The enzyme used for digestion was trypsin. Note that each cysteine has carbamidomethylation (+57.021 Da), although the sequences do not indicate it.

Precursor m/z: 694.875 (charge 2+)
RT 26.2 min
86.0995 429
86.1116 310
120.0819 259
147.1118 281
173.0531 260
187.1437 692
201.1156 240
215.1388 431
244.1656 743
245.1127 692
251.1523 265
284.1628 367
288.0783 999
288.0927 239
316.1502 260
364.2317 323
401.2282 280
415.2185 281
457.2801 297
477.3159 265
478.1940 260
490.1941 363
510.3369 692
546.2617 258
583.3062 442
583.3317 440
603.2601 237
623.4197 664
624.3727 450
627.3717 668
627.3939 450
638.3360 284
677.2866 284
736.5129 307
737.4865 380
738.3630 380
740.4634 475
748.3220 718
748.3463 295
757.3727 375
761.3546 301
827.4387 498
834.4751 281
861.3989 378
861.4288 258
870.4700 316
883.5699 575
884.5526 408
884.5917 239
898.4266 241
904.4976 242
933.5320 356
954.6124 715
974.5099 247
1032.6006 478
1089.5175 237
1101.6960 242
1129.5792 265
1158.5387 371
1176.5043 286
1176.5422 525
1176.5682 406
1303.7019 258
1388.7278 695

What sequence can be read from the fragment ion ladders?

Since the precursor at m/z 694.875 has charge 2+, its neutral mass is 1387.735 Da.

The y ladder begins at 19.018 (water plus a proton) and is read from the C-terminus:
y1 147.1118: +128.0940 = K
y? 510.3369: +363.2251 = an open gap
y? 623.4197: +113.0828 = L/I
y? 736.5129: +113.0932 = L/I
y? 883.5699: +147.0570 = F
y? 954.6124: +71.0425 = A
y? 1101.6960: +147.0836 = F
Gap between the last y ion and the whole peptide (MH+): 287.05 = an open gap

For the b series, read from the N-terminus and start from a proton (1.007):
b2 173.0531: +172.0458 = a mass that would fit D + G
b3 288.0783: +115.0252 = D
b? 1129.5792: +841.5009 = an open gap
From the last b ion up to MH+ less water: 241.15 = a mass that would fit L/I + Q

The complement of y 510.3369 lies 250.17 from b 1129.5792: an open gap
The complement of y 147.1118 lies 113.06 from b 1129.5792: L/I

These steps get as far as [gap 172.0458]DFAFLL[gap 250.17]LK, leaving the gaps open. I and L are not distinguished.

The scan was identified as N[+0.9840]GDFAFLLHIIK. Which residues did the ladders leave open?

172.0458 = N[+0.9840]G (calculated 172.048)
250.17 = HI (calculated 250.143)
Total: 1387.750 Da calculated, 1387.735 Da from the precursor.

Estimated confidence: 0.95
Assignments: 288.0783 (b3), 748.3220 (b7-H2O), 954.6124 (y8), 510.3369 (y4), 623.4197 (y5), 883.5699 (y7), 364.2317 (internal LLH), 736.5129 (y6), 147.1118 (y1), 1129.5792 (b10), 477.3159 (internal LLHI), 173.0531 (b2), 120.0819 (immonium F), 861.4288 (b8-H2O), 1101.6960 (y9)